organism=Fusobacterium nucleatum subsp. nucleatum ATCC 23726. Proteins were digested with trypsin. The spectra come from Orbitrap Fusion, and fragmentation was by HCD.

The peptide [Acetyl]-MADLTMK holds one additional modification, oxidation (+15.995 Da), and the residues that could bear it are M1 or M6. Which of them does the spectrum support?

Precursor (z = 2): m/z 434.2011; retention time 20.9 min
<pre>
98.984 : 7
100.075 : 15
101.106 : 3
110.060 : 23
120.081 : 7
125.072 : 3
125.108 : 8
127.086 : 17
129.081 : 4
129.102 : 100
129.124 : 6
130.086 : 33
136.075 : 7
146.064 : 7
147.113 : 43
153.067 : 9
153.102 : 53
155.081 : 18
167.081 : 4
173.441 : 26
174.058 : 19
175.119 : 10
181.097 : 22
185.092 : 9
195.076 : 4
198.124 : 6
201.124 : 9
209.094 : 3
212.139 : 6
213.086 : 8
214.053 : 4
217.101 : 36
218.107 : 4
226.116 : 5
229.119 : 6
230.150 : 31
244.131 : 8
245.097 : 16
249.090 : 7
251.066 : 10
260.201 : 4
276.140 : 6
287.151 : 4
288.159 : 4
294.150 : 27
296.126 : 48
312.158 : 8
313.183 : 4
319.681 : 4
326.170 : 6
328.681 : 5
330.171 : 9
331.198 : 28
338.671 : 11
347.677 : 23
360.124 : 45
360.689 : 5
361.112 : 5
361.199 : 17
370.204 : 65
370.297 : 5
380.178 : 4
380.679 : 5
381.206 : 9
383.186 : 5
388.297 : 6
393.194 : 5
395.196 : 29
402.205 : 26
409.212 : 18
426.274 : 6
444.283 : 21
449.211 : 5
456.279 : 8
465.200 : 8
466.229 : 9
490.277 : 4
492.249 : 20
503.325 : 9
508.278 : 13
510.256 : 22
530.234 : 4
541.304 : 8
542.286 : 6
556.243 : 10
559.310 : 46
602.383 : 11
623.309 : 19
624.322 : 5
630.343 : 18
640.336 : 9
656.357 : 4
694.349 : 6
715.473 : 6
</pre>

M6 bears the modification, and the peptide is [Acetyl]-MADLTM[Oxidation]K. Ion evidence (y2 at 294.150, b3 at 360.124 and y3 at 395.196) fits M6, not M1.

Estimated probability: 90%
Ions assigned: 147.113 [y1]; 294.150 [y2]; 395.196 [y3]; 508.278 [y4]; 623.309 [y5]; 312.158 [y5^2+]; 694.349 [y6]; 347.677 [y6^2+]; 174.058 [b1]; 245.097 [b2]; 360.124 [b3]; 129.102 [y1-H2O]; 130.086 [y1-NH3]; 230.150 [y2-CH4SO]; 276.140 [y2-H2O]; 331.198 [y3-CH4SO]; 444.283 [y4-CH4SO]; 490.277 [y4-H2O]; 559.310 [y5-CH4SO]; 338.671 [y6-H2O^2+]; 556.243 [b5-H2O]; 146.064 [a1]; 217.101 [a2]; 402.205 [parent-CH4SO^2+]; 101.106 [immonium K]